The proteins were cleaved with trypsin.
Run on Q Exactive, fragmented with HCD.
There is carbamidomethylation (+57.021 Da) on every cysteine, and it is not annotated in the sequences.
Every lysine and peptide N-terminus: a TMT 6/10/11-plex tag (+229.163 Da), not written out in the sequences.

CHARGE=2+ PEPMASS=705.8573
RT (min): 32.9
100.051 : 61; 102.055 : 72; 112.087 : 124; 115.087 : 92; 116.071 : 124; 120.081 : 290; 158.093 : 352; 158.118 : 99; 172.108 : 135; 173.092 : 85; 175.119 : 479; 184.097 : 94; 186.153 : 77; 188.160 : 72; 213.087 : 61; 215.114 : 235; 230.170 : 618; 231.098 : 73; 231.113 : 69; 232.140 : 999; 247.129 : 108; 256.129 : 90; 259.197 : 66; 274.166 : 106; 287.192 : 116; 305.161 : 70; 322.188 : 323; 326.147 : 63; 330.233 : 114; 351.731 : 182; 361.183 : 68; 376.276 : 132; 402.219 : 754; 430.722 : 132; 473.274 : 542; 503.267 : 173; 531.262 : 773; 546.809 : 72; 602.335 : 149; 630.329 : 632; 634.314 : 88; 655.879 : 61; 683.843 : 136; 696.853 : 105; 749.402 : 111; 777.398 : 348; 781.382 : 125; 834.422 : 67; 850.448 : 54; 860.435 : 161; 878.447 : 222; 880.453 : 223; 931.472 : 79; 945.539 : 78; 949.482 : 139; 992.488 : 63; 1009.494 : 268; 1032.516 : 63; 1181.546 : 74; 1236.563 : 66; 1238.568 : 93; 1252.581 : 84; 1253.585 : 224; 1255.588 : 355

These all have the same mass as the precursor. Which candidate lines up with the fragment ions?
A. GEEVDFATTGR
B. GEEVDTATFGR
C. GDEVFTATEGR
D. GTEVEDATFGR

Selected: C, GDEVFTATEGR. Ion types: b and y; matched: 3 for A, 6 for B, 14 for C and 6 for D.

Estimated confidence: 0.99
Peak labels: 102.055 [imm(E)]; 112.087 [imm(R-NH3)]; 120.081 [imm(F)]; 158.093 [y1-NH3]; 173.092 [internal TA]; 175.119 [y1]; 213.087 [internal TE-H2O]; 215.114 [y2-NH3]; 230.170 [cleaved tag]; 231.098 [internal TE]; 232.140 [y2]; 259.197 [a1]; 287.192 [b1]; 361.183 [y3]; 402.219 [b2]; 503.267 [a3]; 531.262 [b3]; 602.335 [a4]; 630.329 [b4]; 634.314 [y6]; 696.853 [precursor-H2O++]; 749.402 [a5]; 777.398 [b5]; 781.382 [y7]; 850.448 [a6]; 860.435 [b6-H2O]; 878.447 [b6]; 880.453 [y8]; 931.472 [b7-H2O]; 949.482 [b7]; 1009.494 [y9]; 1032.516 [b8-H2O]